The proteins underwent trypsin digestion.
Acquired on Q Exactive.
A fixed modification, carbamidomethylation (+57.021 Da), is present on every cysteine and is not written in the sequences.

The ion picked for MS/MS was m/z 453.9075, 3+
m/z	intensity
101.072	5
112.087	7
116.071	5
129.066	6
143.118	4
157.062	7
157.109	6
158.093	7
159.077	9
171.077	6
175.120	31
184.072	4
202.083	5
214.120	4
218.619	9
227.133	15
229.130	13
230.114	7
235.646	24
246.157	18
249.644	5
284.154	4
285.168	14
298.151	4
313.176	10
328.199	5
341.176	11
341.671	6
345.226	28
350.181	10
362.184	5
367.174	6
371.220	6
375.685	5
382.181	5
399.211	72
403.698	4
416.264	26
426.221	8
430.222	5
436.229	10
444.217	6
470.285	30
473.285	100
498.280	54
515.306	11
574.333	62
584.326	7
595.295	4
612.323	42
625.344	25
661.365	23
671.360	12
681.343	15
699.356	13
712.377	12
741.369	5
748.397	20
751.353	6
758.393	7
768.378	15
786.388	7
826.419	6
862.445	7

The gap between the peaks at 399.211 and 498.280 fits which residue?
The match is valine (V): gap 99.069, residue mass 99.068.

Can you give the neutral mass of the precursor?
Applying (m/z − 1.00728) × 3 yields 1358.701 Da.

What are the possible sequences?
RQNVNSSTGAVAR (99%)

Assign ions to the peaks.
[(473.285, "y5"), (399.211, "b3"), (574.333, "y6"), (498.280, "b4"), (612.323, "b5"), (175.120, "y1"), (470.285, "a4"), (345.226, "y3"), (416.264, "y4"), (661.365, "y7"), (748.397, "y8"), (246.157, "y2"), (768.378, "b7-H2O"), (681.343, "b6-H2O"), (285.168, "b2"), (699.356, "b6"), (229.130, "y2-NH3"), (671.360, "a6"), (341.176, "b6-H2O²⁺"), (350.181, "b6²⁺"), (159.077, "int. TG"), (584.326, "a5"), (758.393, "a7"), (230.114, "int. TGA"), (112.087, "immonium R-NH3"), (158.093, "y1-NH3"), (862.445, "y9"), (786.388, "b7"), (129.066, "int. GA"), (371.220, "a3"), (341.671, "b6-NH3²⁺"), (157.109, "y1-H2O"), (249.644, "b4²⁺"), (101.072, "immonium Q"), (382.181, "b3-NH3"), (328.199, "y3-NH3"), (202.083, "int. NS"), (595.295, "b5-NH3"), (214.120, "int. NV"), (298.151, "b5-NH3²⁺"), (184.072, "int. NS-H2O")]

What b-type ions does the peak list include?
b2, b3, b4, b5, b6 and b7.

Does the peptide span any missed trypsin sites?
1, C-terminal to R1.

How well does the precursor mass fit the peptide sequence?
The error is -0.6 ppm, given a calculated m/z of 453.9078.